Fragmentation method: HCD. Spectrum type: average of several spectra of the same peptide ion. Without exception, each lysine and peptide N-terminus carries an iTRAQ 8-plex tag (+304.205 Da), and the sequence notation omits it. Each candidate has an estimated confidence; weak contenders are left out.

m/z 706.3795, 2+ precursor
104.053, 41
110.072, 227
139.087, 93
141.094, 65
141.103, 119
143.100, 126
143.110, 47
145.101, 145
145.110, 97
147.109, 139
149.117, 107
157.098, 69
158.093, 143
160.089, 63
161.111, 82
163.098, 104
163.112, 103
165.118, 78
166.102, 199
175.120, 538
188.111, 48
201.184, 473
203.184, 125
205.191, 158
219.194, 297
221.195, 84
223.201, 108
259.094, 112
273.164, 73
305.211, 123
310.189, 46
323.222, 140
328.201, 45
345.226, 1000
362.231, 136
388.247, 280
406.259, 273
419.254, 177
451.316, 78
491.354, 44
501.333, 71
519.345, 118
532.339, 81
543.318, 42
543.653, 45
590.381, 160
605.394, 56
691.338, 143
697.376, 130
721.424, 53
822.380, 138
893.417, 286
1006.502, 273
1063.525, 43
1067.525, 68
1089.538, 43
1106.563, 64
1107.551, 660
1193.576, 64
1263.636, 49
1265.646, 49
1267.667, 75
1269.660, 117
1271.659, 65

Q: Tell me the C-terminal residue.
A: Arginine, symbol R.

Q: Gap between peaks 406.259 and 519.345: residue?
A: gap=113.086; residue=leucine or isoleucine (L/I); residue mass=113.084

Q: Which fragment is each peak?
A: 104.053 imm. M; 158.093 y1-NH3; 175.120 y1; 305.211 cleaved tag; 328.201 y3-NH3; 345.226 y3; 406.259 b1; 491.354 a2; 501.333 b2-H2O; 519.345 b2; 590.381 b3; 691.338 y7; 697.376 prec-H2O^2; 721.424 b4; 822.380 y8; 893.417 y9; 1006.502 y10

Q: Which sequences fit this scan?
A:
1. TIAMGSSDGLR (firm)